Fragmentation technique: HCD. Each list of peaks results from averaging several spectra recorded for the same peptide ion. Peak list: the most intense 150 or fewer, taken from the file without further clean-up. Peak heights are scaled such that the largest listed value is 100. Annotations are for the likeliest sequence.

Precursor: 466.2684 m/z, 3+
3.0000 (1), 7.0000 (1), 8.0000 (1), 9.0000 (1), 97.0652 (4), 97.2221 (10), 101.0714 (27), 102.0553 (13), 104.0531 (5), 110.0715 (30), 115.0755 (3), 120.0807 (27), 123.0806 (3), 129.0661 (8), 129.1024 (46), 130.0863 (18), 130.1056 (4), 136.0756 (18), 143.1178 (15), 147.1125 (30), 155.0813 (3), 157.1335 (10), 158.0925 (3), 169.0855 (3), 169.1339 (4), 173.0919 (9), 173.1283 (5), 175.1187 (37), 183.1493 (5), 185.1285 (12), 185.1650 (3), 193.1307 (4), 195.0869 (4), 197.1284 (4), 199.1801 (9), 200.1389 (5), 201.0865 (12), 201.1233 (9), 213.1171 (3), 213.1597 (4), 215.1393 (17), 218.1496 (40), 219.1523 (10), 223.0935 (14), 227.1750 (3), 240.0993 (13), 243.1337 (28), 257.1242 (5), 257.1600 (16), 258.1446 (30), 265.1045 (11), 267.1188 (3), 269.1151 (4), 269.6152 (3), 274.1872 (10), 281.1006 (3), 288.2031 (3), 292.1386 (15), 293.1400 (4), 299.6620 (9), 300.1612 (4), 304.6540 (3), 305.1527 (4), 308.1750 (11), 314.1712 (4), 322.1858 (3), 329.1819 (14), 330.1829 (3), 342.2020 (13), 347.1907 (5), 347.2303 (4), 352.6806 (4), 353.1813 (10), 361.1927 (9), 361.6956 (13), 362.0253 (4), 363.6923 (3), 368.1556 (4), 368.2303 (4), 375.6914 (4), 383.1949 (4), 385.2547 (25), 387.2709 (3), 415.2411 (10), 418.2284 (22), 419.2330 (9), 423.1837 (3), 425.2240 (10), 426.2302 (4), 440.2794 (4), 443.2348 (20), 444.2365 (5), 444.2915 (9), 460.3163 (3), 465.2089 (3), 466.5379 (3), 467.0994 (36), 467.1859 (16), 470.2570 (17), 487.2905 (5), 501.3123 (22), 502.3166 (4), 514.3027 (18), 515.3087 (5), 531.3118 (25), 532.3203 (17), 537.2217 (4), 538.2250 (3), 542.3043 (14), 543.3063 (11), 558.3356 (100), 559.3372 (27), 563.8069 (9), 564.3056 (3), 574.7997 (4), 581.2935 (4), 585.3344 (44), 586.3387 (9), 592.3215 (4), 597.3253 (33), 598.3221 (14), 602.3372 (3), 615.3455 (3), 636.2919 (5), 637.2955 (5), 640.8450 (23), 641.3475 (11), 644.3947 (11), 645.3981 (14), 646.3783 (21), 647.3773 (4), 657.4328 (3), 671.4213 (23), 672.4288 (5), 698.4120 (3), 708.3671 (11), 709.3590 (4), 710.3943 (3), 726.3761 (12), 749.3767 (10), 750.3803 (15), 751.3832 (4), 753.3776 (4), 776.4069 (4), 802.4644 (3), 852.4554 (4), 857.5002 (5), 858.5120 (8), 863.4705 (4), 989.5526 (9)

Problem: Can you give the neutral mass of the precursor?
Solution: First m/z − 1.00728, then × 3: 1395.783 Da.

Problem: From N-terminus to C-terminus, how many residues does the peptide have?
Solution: A total of 13 residues.

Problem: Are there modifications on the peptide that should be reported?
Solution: No modification to report.

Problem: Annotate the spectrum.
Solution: {"175.1187": "y1 +R", "274.1872": "y2 +V", "387.2709": "y3 +I", "444.2915": "y4 +G", "501.3123": "y5 +G", "558.3356": "y6 +G", "671.4213": "y7 +L", "243.1337": "b2 +LE", "342.2020": "b3 +V", "470.2570": "b4 +Q", "726.3761": "b6 +QQ", "158.0925": "y1-17", "257.1600": "y2-17", "581.2935": "b5-17", "708.3671": "b6-18", "215.1393": "a2", "101.0714": "Imm-Q", "102.0553": "Imm-E", "502.3166": "y5 isotope", "559.3372": "y6 isotope", "672.4288": "y7 isotope", "709.3590": "b6-18 isotope"}

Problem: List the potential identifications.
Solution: LEVQQQLGGGIVR [99%]

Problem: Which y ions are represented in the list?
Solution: y1, y2, y3, y4, y5, y6 and y7.

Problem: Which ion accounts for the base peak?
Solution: The peak at m/z 558.3356 is assigned to y6, which represents the last 6 residues (GGGIVR), charge 1+.

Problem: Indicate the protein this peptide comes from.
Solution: ATP synthase subunit beta (atpD, P0ABB4), residues 41 to 53.

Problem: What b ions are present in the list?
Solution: b2, b3, b4 and b6.